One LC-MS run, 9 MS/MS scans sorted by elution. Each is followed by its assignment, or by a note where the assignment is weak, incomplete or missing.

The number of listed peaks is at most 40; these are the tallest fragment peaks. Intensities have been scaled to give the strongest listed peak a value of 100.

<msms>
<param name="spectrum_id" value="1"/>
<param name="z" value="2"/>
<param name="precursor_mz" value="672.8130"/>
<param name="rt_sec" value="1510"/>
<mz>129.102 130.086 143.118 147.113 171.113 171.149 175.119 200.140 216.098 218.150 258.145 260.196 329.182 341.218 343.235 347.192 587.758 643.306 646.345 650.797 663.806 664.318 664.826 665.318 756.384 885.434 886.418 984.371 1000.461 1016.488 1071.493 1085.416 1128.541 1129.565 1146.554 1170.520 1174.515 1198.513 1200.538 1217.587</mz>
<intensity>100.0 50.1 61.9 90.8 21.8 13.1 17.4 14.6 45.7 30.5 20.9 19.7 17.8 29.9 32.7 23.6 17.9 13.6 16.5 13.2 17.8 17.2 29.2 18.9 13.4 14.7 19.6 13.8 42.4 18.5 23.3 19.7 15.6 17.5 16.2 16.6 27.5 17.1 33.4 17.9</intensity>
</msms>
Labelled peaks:
* 147.11 = y(1) +K
* 260.20 = y(2) +L
* 1174.52 = y(10)
* 587.76 = y(10) 2+
* 171.11 = b(2) +GL
* 258.15 = b(3) +S
* 984.37 = b(9)
* 1085.42 = b(10) +T
* 1198.51 = b(11) +L
* 129.10 = y(1)-H2O
* 130.09 = y(1)-NH3
* 343.24 = y(3)-H2O
* 143.12 = a(2)
* 1170.52 = a(11)
* 663.81 = parent-H2O 2+
Candidate peptides:
* GLSEDTTEETLK + a sodium ion in place of a proton (+21.982 Da) (site open)	0.40

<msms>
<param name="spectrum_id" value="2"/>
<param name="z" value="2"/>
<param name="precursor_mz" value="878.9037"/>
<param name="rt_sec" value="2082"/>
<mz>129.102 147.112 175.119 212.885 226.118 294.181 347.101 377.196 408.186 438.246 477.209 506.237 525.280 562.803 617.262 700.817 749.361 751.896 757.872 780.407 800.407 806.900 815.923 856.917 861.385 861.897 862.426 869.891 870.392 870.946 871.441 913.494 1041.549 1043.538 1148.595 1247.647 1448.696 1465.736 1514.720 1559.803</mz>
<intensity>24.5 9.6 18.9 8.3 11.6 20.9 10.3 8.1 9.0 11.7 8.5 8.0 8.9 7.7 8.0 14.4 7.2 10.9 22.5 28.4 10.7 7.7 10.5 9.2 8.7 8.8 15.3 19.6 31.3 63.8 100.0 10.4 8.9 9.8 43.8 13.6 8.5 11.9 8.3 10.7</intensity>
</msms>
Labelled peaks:
* 175.12 = y(1) +R
* 377.20 = y(3) +MA
* 506.24 = y(4) +E
* 617.26 = y(5)-H2O
* 869.89 = parent-H2O 2+
* 870.39 = parent-NH3 2+
Candidate peptides:
* LQDEIQNMKEEMAR + a sodium ion in place of a proton (+21.982 Da) (site open)	0.40

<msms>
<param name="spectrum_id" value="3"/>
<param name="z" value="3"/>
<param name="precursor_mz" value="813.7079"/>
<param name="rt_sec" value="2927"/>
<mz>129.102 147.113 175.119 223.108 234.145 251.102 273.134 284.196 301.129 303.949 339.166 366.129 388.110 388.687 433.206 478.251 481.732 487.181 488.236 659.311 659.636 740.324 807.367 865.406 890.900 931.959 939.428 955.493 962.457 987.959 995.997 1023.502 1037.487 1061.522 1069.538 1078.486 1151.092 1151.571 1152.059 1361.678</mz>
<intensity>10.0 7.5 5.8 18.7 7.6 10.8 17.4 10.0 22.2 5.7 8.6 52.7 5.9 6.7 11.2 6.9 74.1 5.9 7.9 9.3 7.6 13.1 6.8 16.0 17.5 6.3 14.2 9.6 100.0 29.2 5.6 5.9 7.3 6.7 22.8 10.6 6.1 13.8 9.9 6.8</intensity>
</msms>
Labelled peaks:
* 147.11 = y(1) +K
* 234.15 = y(2) +S
* 955.49 = y(8)
* 478.25 = y(8) 2+
* 890.90 = y(15) 2+
* 939.43 = y(16) 2+ +P
* 987.96 = y(17) 2+ +P
* 1037.49 = y(18) 2+ +V
* 251.10 = b(2) +SY
* 366.13 = b(3) +D
* 129.10 = y(1)-H2O
* 223.11 = a(2)
Candidate peptides:
* SYDVPPPPMEPDHPFYSNISK, carrying a sodium ion in place of a proton (+21.982 Da) at an undetermined site	0.40

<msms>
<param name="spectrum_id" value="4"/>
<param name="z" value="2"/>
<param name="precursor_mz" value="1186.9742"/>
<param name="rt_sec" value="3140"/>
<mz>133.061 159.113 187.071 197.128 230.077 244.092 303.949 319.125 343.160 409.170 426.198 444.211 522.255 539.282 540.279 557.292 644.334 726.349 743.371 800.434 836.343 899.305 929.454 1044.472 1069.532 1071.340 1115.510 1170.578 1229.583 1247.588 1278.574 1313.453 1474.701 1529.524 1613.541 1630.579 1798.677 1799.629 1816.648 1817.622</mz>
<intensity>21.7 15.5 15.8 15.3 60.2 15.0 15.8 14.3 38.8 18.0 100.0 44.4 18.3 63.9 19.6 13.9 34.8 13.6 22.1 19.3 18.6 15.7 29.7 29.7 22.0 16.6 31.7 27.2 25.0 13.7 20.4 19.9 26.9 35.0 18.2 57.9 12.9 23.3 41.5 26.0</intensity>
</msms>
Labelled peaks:
* 133.06 = y(1) +N
* 319.13 = y(3) +GE
* 899.31 = y(9)
* 1071.34 = y(11) +GD
* 1313.45 = y(13) +NQ
* 1529.52 = y(15) +SE
* 1630.58 = y(16) +T
* 1816.65 = y(17) +W
* 230.08 = b(2) +DN
* 343.16 = b(3) +L
* 444.21 = b(4) +T
* 557.29 = b(5) +L
* 743.37 = b(6) +W
* 244.09 = y(2)-H2O
* 1613.54 = y(16)-NH3
* 1799.63 = y(17)-NH3
* 426.20 = b(4)-H2O
* 539.28 = b(5)-H2O
* 726.35 = b(6)-NH3
* 187.07 = int EG
Candidate peptides:
* DNLTLWTSENQGDEGDAGEGEN with a sodium ion in place of a proton (+21.982 Da) (unlocalised)	0.90

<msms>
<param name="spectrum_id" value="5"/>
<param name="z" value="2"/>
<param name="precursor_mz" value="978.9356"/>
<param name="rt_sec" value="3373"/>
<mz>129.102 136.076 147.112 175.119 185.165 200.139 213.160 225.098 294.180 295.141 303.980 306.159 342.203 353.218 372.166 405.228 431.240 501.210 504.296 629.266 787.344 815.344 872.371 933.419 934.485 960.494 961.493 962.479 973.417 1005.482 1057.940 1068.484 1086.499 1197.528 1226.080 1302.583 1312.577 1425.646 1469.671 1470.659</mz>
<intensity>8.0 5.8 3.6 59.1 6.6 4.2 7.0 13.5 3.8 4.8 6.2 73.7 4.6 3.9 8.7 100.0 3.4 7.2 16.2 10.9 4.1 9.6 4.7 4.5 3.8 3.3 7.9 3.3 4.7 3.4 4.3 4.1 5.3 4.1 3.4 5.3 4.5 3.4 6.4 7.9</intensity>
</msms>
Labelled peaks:
* 175.12 = y(1) +R
* 306.16 = y(2) +M
* 405.23 = y(3) +V
* 504.30 = y(4) +V
* 225.10 = b(2) +SH
* 372.17 = b(3) +F
* 501.21 = b(4) +E
* 629.27 = b(5) +Q
* 815.34 = b(6) +W
* 872.37 = b(7) +G
* 973.42 = b(8) +T
* 1086.50 = b(9) +L
* 1302.58 = b(11) +TD
* 1068.48 = b(9)-H2O
Candidate peptides:
* SHFEQWGTLTDC(triox)VVMR	0.90
Modified residues: trioxidation on C12; Elemental formula: C83H125N23O28S2; Bond coverage: 13 of 15

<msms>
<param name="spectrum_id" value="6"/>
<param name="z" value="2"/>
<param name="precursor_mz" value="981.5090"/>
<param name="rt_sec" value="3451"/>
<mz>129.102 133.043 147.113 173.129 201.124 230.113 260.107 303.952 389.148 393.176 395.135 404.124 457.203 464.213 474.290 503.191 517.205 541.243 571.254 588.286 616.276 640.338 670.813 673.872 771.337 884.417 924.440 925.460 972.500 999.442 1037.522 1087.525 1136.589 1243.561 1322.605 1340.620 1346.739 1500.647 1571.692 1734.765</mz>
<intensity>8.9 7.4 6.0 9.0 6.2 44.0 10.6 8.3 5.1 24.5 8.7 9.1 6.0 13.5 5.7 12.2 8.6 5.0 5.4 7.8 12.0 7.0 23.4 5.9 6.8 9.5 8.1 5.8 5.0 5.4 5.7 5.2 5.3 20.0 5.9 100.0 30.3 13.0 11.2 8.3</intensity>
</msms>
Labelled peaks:
* 147.11 = y(1) +K
* 474.29 = y(4) +VDI
* 924.44 = y(8)
* 1037.52 = y(9) +L
* 1136.59 = y(10) +V
* 1346.74 = y(12) +PI
* 673.87 = y(12) 2+
* 260.11 = b(2) +VC(cam)
* 389.15 = b(3) +E
* 503.19 = b(4) +N
* 616.28 = b(5) +I
* 129.10 = y(1)-H2O
* 972.50 = parent-H2O 2+
* 404.12 = int C(cam)EN
* 517.21 = int C(cam)ENI
* 133.04 = imm. C(cam)
Candidate peptides:
* VC(cam)ENIPIVLC(triox)GNKVDIK	0.85
Modified residues: carbamidomethylation on C2 and trioxidation on C10; Elemental formula: C83H144N22O28S2; Bond coverage: 9 of 16

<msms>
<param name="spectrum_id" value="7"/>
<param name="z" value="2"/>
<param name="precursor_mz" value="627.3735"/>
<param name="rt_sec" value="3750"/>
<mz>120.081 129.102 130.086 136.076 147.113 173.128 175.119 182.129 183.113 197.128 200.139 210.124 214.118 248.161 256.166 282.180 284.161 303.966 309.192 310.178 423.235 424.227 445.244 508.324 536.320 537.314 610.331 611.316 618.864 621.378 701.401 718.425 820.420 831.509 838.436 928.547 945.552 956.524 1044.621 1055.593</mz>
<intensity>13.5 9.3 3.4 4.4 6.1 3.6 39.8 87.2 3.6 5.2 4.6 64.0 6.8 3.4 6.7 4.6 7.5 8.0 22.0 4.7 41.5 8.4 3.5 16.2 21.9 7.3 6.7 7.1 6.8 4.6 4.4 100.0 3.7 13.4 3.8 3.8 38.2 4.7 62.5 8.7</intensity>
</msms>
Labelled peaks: none made
Candidate peptides: unknown

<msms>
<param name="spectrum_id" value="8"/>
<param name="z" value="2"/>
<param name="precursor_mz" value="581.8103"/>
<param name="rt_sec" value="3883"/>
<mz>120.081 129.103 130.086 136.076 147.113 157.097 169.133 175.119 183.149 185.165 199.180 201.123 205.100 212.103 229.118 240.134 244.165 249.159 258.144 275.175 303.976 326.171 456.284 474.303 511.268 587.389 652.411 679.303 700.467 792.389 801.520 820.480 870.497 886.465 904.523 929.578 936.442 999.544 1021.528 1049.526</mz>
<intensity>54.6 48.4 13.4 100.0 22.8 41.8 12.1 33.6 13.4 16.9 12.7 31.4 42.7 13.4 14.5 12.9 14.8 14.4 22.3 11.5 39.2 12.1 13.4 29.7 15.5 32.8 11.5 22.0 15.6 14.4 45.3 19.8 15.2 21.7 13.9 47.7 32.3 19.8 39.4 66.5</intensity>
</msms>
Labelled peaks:
* 175.12 = y(1) +R
* 679.30 = y(5)
* 792.39 = y(6) +I
* 1049.53 = y(9) +SGL
* 201.12 = b(2) +IS
* 258.14 = b(3) +G
* 240.13 = b(3)-H2O
* 136.08 = imm. Y
Candidate peptides:
* ISGLIYEET(-h2o)R	0.35
* ISGLIYE(-h2o)ETR	0.25
* ISGLIYEE(-h2o)TR	0.25
The doubt is over which residue is modified.

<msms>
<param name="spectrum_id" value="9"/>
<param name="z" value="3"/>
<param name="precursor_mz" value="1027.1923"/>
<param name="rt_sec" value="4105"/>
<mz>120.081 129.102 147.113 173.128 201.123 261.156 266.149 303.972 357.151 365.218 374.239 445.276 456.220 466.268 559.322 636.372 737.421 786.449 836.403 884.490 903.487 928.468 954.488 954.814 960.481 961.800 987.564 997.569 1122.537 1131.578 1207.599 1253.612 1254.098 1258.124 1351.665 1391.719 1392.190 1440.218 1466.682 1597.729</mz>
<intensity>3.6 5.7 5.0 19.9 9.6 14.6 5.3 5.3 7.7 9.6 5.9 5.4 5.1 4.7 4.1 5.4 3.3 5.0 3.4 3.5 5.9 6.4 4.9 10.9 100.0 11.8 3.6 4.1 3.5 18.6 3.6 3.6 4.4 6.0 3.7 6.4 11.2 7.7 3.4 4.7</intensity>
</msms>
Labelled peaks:
* 147.11 = y(1) +K
* 261.16 = y(2) +N
* 374.24 = y(3) +I
* 445.28 = y(4) +A
* 559.32 = y(5) +N
* 786.45 = y(7) +NL
* 1466.68 = y(13)
* 1122.54 = y(21) 2+
* 1207.60 = y(23) 2+ +GI
* 1258.12 = y(24) 2+ +T
* 1391.72 = y(27) 2+ +PAV
* 1440.22 = y(28) 2+ +P
* 960.48 = y(28) 3+
* 201.12 = b(2) +TV
* 466.27 = b(5) +PPA
* 129.10 = y(1)-H2O
* 173.13 = a(2)
* 266.15 = int PPA
* 365.22 = int VPPA
* 120.08 = imm. F
Candidate peptides:
* TVPPAVTGITFLSGGQSEEEASINLNAINK plus a sodium ion in place of a proton (+21.982 Da), site not determined	0.40

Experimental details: The sample was sourced from Homo sapiens. Sample details: run type: blank. Proteins were digested with trypsin. The fragmentation method was HCD, and the measurements were made on Q Exactive HF.